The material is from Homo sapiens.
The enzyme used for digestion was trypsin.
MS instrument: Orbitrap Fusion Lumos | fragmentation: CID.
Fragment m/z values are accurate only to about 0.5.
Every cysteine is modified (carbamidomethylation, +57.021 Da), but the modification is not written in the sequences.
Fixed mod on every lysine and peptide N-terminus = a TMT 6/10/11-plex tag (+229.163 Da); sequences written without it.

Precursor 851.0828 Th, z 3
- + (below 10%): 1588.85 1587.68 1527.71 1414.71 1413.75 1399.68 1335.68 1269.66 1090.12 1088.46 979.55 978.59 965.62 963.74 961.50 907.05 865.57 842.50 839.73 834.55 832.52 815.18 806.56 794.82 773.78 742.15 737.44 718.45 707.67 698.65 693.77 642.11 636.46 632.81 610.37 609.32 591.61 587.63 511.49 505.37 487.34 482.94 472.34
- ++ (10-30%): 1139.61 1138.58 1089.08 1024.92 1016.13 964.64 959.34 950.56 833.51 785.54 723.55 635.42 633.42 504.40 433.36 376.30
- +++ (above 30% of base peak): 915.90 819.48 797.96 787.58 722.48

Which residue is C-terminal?
K (lysine).

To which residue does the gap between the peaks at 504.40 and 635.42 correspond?
The gap comes to 131.02. The residue that fits is methionine (M), residue mass 131.04.

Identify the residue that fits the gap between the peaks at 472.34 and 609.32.
The two peaks differ by 136.98; this matches histidine (H), residue mass 137.06.

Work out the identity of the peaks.
* 376.30 = y_1
* 504.40 = y_2
* 635.42 = y_3
* 722.48 = y_4
* 978.59 = y_6
* 1138.58 = y_7
* 1269.66 = y_8
* 1587.68 = y_11
* 472.34 = b_2
* 609.32 = b_3
* 737.44 = b_4
* 865.57 = b_5
* 433.36 = b_5 2+
* 964.64 = b_6
* 482.94 = b_6 2+
* 511.49 = b_7 2+
* 591.61 = b_8 2+
* 642.11 = b_9 2+
* 1413.75 = b_10
* 707.67 = b_10 2+
* 787.58 = b_11 2+
* 915.90 = b_13 2+
* 959.34 = b_14 2+
* 1024.92 = b_15 2+
* 1088.46 = b_16 2+
* 487.34 = y_2-NH3
* 832.52 = y_5-H2O
* 833.51 = y_5-NH3
* 961.50 = y_6-NH3
* 785.54 = y_11-H2O 2+
* 632.81 = b_9-H2O 2+
* 842.50 = b_12-H2O 2+
* 505.37 = y_2 M+1
* 610.37 = b_3 M+1
* 636.46 = y_3 M+1
* 723.55 = y_4 M+1
* 834.55 = y_5-NH3 M+1
* 965.62 = b_6 M+1
* 1139.61 = y_7 M+1
* 1588.85 = y_11 M+1

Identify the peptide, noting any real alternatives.
LEHQQVGCTMCQQSMQK
Chance of being right: 0.99

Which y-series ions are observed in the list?
y1, y2, y3, y4, y6, y7, y8 and y11.